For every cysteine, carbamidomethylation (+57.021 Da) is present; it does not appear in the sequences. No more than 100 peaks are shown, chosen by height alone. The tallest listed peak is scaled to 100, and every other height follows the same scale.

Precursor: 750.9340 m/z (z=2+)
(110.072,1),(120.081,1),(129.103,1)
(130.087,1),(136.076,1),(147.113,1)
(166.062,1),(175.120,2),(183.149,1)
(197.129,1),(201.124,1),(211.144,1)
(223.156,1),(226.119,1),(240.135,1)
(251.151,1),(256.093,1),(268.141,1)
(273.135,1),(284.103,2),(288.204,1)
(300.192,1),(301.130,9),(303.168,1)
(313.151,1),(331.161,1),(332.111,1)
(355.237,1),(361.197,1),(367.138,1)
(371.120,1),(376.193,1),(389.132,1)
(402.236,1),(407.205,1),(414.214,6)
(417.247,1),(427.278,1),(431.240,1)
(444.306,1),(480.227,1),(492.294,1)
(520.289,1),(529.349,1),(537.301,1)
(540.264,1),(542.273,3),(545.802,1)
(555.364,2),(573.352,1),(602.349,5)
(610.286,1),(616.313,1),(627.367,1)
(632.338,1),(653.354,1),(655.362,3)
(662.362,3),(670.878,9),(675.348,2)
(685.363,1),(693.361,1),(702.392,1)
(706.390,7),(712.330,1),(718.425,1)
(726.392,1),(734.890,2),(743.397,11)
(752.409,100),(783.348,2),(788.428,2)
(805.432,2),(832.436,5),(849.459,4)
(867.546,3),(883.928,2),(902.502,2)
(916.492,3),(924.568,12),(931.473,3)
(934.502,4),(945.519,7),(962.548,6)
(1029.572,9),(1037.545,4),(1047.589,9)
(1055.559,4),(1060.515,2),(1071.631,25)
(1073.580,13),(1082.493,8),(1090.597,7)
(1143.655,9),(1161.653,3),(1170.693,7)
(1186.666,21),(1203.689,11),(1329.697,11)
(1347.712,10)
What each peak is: [(175.120, "y(1) +R"), (288.204, "y(2) +L"), (529.349, "y(4) +LQ"), (867.546, "y(7) +PQL"), (924.568, "y(8) +G"), (1071.631, "y(9) +F"), (1170.693, "y(10) +V"), (331.161, "b(4)"), (313.151, "b(4)-H2O"), (616.313, "b(7)-H2O"), (303.168, "a(4)"), (120.081, "immonium F")]
Candidate peptides:
1) TTGAVFGPQLLQLR (99%)
PTMs: none
Formula: C68H113N19O19
Theoretical neutral mass: 1499.8460 Da
Mass error: +5.0 ppm
Backbone bonds with an ion: 7 of 13
Observed mass: 1499.853 Da

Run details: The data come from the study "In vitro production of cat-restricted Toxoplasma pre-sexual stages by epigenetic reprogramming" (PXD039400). Species listed for the study: Homo sapiens and Toxoplasma gondii RH. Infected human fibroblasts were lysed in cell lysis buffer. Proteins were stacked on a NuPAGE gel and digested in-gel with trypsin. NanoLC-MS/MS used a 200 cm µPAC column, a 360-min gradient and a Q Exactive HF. Sample details: strain: RH AP2XII-1 mAID / AP2XI-2 mAID; material: infected human foreskin fibroblast cells; genotype: AP2XII-1 and AP2XI-2 conditional double knockdown (auxin-inducible degron); treatment: indole-3-acetic acid (AP2 depletion); time: 48 h; medium: DMEM with 10% fetal bovine serum. The enzyme used for digestion was trypsin. Mass spectrometer: Q Exactive HF.